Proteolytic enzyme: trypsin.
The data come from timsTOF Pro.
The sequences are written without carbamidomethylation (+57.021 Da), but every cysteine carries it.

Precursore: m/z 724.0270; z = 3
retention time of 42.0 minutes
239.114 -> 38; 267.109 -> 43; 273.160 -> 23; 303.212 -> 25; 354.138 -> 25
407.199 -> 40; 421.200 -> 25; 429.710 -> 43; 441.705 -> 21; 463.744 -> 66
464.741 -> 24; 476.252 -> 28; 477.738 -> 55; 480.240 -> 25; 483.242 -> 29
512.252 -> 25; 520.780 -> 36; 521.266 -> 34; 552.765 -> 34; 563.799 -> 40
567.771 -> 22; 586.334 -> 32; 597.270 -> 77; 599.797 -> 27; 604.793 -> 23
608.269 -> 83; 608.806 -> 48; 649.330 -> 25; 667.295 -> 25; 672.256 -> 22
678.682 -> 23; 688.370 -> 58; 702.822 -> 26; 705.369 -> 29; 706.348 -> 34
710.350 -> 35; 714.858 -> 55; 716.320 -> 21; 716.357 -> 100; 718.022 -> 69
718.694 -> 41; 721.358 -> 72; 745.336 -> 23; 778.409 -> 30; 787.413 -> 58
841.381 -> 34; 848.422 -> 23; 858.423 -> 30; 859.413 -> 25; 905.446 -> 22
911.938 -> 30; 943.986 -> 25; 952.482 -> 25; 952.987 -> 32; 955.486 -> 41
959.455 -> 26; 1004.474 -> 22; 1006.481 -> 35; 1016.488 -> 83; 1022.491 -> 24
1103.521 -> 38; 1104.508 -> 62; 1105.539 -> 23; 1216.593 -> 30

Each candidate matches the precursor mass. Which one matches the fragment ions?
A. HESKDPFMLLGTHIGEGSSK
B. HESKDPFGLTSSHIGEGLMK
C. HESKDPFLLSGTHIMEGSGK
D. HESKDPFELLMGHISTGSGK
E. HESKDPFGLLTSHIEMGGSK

C, that is, HESKDPFLLSGTHIMEGSGK. The counts of b and y ions that match are 8 for A, 7 for B, 19 for C, 8 for D and 12 for E.

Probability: 99%
Peaks accounted for: 239.114 a2 | 267.109 b2 | 273.160 y3-H2O | 354.138 b3 | 421.200 b7++ | 429.710 y8++ | 477.738 b8++ | 480.240 y9++ | 483.242 internal THIM | 597.270 b5 | 599.797 y12-H2O++ | 608.269 y6 | 608.806 y12++ | 716.357 b13-H2O++ | 718.022 precursor-H2O+++ | 721.358 y7 | 778.409 y15-H2O++ | 787.413 y15++ | 841.381 b7 | 858.423 y8 | 911.938 b16++ | 943.986 y18-NH3++ | 952.482 y18++ | 952.987 y18++ M+1 | 959.455 y9 | 1016.488 y10 | 1103.521 y11 | 1216.593 y12